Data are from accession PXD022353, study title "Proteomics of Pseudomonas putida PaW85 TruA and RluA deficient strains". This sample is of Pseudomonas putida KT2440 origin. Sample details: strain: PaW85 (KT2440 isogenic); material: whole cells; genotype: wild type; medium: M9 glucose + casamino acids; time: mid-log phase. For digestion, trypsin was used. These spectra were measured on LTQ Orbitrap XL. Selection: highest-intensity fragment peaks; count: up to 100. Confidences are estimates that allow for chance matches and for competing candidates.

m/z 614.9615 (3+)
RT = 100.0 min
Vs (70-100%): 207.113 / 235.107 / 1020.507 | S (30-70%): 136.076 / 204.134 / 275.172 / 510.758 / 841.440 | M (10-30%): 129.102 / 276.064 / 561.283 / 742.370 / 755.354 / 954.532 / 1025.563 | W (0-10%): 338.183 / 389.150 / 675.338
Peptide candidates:
1. AYVC(cam)DLTPEQAKEYR (prob. 90%)
Explained intensity: 69%; Cleavages seen: 6 of 14; Protein: Glutamine--tRNA ligase (glnS, Q88IU5)
Assignments:
| m/z | ion |
|---|---|
| 338.183 | y2 |
| 1020.507 | y8 |
| 510.758 | y8^2 |
| 561.283 | y9^2 |
| 675.338 | y11^2 |
| 755.354 | y12^2 |
| 235.107 | b2 |
| 207.113 | a2 |
| 276.064 | int. C(cam)D |
| 389.150 | int. C(cam)DL |
| 136.076 | imm Y |